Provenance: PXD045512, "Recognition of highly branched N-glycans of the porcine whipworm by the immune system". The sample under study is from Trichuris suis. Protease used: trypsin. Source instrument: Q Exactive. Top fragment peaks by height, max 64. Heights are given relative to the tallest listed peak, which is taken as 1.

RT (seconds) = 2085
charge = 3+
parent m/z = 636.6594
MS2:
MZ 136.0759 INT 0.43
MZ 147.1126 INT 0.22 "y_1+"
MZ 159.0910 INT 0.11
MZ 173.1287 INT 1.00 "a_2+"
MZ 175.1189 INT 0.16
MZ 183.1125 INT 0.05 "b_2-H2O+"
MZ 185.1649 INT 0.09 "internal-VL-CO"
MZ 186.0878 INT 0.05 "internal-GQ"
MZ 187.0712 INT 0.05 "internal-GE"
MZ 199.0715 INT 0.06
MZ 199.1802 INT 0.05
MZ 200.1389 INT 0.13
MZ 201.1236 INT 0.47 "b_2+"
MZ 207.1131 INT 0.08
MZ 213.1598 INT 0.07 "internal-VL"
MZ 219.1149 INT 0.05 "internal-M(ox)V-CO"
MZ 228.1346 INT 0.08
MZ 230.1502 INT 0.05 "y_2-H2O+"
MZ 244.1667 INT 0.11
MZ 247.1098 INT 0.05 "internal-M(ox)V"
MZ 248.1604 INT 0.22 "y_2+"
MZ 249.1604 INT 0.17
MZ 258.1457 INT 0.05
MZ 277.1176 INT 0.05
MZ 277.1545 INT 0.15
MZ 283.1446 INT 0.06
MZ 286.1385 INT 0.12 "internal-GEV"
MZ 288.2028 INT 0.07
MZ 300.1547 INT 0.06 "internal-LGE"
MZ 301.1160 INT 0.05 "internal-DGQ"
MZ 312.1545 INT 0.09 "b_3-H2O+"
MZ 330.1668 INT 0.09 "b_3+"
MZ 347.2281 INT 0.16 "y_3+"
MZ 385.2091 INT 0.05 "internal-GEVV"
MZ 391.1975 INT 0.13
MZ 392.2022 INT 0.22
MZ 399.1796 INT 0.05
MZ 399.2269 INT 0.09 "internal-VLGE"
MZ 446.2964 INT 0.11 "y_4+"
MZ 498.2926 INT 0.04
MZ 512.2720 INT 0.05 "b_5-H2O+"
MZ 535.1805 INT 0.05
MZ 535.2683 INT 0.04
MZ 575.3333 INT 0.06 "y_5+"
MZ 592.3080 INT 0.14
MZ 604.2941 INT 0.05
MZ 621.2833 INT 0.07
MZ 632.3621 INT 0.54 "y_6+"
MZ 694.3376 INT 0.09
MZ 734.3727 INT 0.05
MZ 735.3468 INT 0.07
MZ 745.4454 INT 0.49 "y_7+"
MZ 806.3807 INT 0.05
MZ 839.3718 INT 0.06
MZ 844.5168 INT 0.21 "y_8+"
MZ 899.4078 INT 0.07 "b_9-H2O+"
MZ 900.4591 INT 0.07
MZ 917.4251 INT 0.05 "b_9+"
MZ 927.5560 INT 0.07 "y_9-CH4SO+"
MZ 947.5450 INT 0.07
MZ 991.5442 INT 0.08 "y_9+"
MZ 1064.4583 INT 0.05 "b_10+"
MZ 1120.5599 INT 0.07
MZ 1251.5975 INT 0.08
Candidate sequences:
#1 SLESLSDGQM(ox)VLGEVVTK, probability 99%
Modifications: oxidation on M10; Calculated monoisotopic mass: 1906.9558 Da; Intensity explained: 61%; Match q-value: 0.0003; Protein's organism: Trichuris suis; Precursor neutral mass: 1906.956 Da